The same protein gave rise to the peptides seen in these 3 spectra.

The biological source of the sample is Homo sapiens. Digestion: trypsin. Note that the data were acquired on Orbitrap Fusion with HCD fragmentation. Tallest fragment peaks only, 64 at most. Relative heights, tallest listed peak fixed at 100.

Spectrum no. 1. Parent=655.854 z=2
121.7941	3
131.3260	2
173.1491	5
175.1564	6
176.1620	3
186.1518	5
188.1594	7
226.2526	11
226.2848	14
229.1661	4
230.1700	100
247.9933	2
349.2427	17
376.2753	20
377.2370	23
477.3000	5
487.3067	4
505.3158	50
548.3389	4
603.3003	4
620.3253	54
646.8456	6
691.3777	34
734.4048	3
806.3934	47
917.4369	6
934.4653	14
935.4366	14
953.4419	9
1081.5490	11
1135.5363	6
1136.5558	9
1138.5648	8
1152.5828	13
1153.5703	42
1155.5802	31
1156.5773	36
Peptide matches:
1. [TMT6plex]-FQDADEK[TMT6plex] 90%
Peaks accounted for:
121.7941	3 <?>
131.3260	2 <?>
173.1491	5 <?>
175.1564	6 <?>
176.1620	3 <?>
186.1518	5 <?>
188.1594	7 <?>
226.2526	11 <?>
226.2848	14 <?>
229.1661	4 <?>
230.1700	100 <tag ion>
247.9933	2 <?>
349.2427	17 <a(1)>
376.2753	20 <y(1)>
377.2370	23 <b(1)>
477.3000	5 <a(2)>
487.3067	4 <y(2)-H2O>
505.3158	50 <y(2)>
548.3389	4 <?>
603.3003	4 <b(3)-NH3>
620.3253	54 <b(3)>
646.8456	6 <precursor-H2O²⁺>
691.3777	34 <y(4)>
734.4048	3 <?>
806.3934	47 <b(5)>
917.4369	6 <b(6)-H2O>
934.4653	14 <y(6)>
935.4366	14 <b(6)>
953.4419	9 <?>
1081.5490	11 <?>
1135.5363	6 <?>
1136.5558	9 <?>
1138.5648	8 <?>
1152.5828	13 <?>
1153.5703	42 <?>
1155.5802	31 <?>
1156.5773	36 <?>

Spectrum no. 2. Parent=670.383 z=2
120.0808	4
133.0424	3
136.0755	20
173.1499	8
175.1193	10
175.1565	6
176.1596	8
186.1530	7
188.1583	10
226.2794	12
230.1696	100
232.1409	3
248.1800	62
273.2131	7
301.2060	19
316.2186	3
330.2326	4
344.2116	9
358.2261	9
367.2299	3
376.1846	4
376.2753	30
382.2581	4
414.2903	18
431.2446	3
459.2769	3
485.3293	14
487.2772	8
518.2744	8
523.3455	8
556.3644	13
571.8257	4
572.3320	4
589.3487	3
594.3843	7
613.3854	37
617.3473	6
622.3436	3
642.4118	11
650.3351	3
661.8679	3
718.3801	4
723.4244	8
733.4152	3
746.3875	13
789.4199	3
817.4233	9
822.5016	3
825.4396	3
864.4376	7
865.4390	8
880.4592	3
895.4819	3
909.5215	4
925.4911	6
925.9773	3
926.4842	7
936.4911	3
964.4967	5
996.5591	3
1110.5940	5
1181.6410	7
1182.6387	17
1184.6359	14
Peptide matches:
1. [TMT6plex]-NSSVEAFK[TMT6plex] 99%
Peaks accounted for:
120.0808	4 <imm(F)>
133.0424	3 <?>
136.0755	20 <?>
173.1499	8 <?>
175.1193	10 <?>
175.1565	6 <?>
176.1596	8 <?>
186.1530	7 <?>
188.1583	10 <?>
226.2794	12 <?>
230.1696	100 <tag ion>
232.1409	3 <?>
248.1800	62 <?>
273.2131	7 <?>
301.2060	19 <?>
316.2186	3 <a(1)>
330.2326	4 <?>
344.2116	9 <b(1)>
358.2261	9 <?>
367.2299	3 <?>
376.1846	4 <?>
376.2753	30 <y(1)>
382.2581	4 <?>
414.2903	18 <?>
431.2446	3 <b(2)>
459.2769	3 <?>
485.3293	14 <?>
487.2772	8 <?>
518.2744	8 <b(3)>
523.3455	8 <y(2)>
556.3644	13 <?>
571.8257	4 <?>
572.3320	4 <?>
589.3487	3 <a(4)>
594.3843	7 <y(3)>
613.3854	37 <?>
617.3473	6 <b(4)>
622.3436	3 <?>
642.4118	11 <?>
650.3351	3 <?>
661.8679	3 <precursor-NH3²⁺>
718.3801	4 <?>
723.4244	8 <y(4)>
733.4152	3 <?>
746.3875	13 <b(5)>
789.4199	3 <?>
817.4233	9 <b(6)>
822.5016	3 <y(5)>
825.4396	3 <?>
864.4376	7 <?>
865.4390	8 <?>
880.4592	3 <?>
895.4819	3 <?>
909.5215	4 <y(6)>
925.4911	6 <?>
925.9773	3 <?>
926.4842	7 <?>
936.4911	3 <?>
964.4967	5 <b(7)>
996.5591	3 <y(7)>
1110.5940	5 <?>
1181.6410	7 <?>
1182.6387	17 <?>
1184.6359	14 <?>

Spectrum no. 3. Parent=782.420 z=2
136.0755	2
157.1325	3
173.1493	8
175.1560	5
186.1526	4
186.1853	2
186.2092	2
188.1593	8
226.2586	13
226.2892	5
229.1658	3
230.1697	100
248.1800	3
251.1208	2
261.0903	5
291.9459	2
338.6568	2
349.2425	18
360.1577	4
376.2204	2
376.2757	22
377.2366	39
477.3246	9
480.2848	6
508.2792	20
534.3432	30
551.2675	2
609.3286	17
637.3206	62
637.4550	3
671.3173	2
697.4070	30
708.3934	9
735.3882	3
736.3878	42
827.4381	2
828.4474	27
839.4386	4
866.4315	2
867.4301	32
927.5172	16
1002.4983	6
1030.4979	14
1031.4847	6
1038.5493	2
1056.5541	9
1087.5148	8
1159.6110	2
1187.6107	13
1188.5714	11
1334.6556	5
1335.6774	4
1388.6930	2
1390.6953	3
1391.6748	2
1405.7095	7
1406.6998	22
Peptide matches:
1. [TMT6plex]-FMEVMYGTK[TMT6plex] 99%
Peaks accounted for:
136.0755	2 <imm(Y)>
157.1325	3 <?>
173.1493	8 <?>
175.1560	5 <?>
186.1526	4 <?>
186.1853	2 <?>
186.2092	2 <?>
188.1593	8 <?>
226.2586	13 <?>
226.2892	5 <?>
229.1658	3 <?>
230.1697	100 <tag ion>
248.1800	3 <?>
251.1208	2 <?>
261.0903	5 <int(ME)>
291.9459	2 <?>
338.6568	2 <?>
349.2425	18 <a(1)>
360.1577	4 <int(MEV)>
376.2204	2 <?>
376.2757	22 <y(1)>
377.2366	39 <b(1)>
477.3246	9 <y(2)>
480.2848	6 <a(2)>
508.2792	20 <b(2)>
534.3432	30 <y(3)>
551.2675	2 <?>
609.3286	17 <a(3)>
637.3206	62 <b(3)>
637.4550	3 <?>
671.3173	2 <?>
697.4070	30 <y(4)>
708.3934	9 <a(4)>
735.3882	3 <?>
736.3878	42 <b(4)>
827.4381	2 <?>
828.4474	27 <y(5)>
839.4386	4 <a(5)>
866.4315	2 <?>
867.4301	32 <b(5)>
927.5172	16 <y(6)>
1002.4983	6 <a(6)>
1030.4979	14 <b(6)>
1031.4847	6 <?>
1038.5493	2 <y(7)-H2O>
1056.5541	9 <y(7)>
1087.5148	8 <b(7)>
1159.6110	2 <?>
1187.6107	13 <y(8)>
1188.5714	11 <b(8)>
1334.6556	5 <?>
1335.6774	4 <?>
1388.6930	2 <?>
1390.6953	3 <?>
1391.6748	2 <?>
1405.7095	7 <?>
1406.6998	22 <?>

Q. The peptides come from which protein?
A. Endothelin-converting enzyme 1 (ECE1, P42892).

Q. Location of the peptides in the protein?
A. FQDADEK (410-416), FMEVMYGTK (417-425), NSSVEAFK (632-639).

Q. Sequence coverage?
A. In residues: 24 of 770, or 3%.